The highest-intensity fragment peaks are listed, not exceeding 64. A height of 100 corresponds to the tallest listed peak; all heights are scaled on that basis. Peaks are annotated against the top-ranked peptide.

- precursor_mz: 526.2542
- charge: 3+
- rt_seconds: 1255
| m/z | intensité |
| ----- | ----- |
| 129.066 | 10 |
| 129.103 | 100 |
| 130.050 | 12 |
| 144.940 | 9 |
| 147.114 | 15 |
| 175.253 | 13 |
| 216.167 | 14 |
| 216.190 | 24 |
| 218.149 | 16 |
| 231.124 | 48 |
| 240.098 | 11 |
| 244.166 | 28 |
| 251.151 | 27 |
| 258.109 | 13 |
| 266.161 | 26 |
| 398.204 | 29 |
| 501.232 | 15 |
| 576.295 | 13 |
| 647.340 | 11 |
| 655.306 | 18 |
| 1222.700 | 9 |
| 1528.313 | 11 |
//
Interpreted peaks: 129.103 is y1-H2O; 655.306 is b7-H2O; 218.149 is y2; 501.232 is b5; 147.114 is y1; 576.295 is y5; 647.340 is y6
Best candidate: KGEGEATEQATEQAK
Est. probability: 90%
Could also be: n/a
Modified residues: none
Theoretical neutral mass: 1575.7376 Da
Precursor mass error: +2.0 ppm
Share of listed intensity explained: 40%
Bonds covered: 5 of 14
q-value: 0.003
Observed mass: 1575.741 Da

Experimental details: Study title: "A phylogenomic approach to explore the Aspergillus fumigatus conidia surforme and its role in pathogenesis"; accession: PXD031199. Experimental condition: material: conidial surface peptides (trypsin shaving); medium: potato dextrose agar. Peptides were generated by digestion with trypsin. Source instrument: Q Exactive HF.